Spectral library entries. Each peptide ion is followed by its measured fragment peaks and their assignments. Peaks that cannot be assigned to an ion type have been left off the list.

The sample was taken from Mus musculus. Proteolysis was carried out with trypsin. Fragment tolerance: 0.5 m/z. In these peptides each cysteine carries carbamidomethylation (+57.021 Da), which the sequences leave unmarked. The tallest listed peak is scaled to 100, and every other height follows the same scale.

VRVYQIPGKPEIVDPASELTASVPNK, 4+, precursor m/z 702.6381
147.08(12)[y1] 238.10(14)[b2-H2O] 244.16(10)[y2-NH3] 261.11(13)[y2]
340.12(17)[y3-H2O] 358.19(100)[y3] 359.19(19)[y3+i] 457.23(10)[y4]
544.23(13)[y5] 615.27(26)[y6] 616.40(13)[y6+i] 646.48(24)[b5]
716.42(34)[y7] 717.35(20)[y7+i] 721.39(11)[y21^3] 740.90(8)[b13^2]
759.46(65)[b6] 798.42(58)[b14^2] 829.34(9)[y8]
Assignment confidence: 99%

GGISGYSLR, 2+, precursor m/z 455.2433
115.01(12)[b2] 136.03(31)[imm. Y] 157.09(10)[y1-H2O] 175.09(23)[y1]
228.07(21)[b3] 271.11(11)[y2-NH3] 315.15(9)[b4] 375.12(13)[y3]
538.29(16)[y4] 595.30(41)[y5] 596.33(17)[y5+i] 682.29(100)[y6]
683.33(58)[y6+i]
Assignment confidence: 99%

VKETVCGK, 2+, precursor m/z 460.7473
129.09(100)[y1-H2O] 204.08(10)[y2] 357.26(7)[b3] 364.14(29)[y3]
365.07(5)[y3+i] 411.71(11)[y7^2] 463.37(7)[y4] 564.26(15)[y5]
675.36(5)[y6-H2O] 693.22(18)[y6]
Assignment confidence: 99%

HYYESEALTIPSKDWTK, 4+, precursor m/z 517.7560
147.13(20)[y1] 273.18(25)[a2] 301.18(69)[b2] 431.22(55)[y7^2]
446.18(52)[b3-H2O] 447.12(17)[b3-H2O+i] 464.08(36)[b3] 593.11(28)[b4]
662.24(29)[b5-H2O] 680.25(12)[b5] 764.39(26)[y6] 861.39(100)[y7]
862.44(67)[y7+i]
Assignment confidence: 99%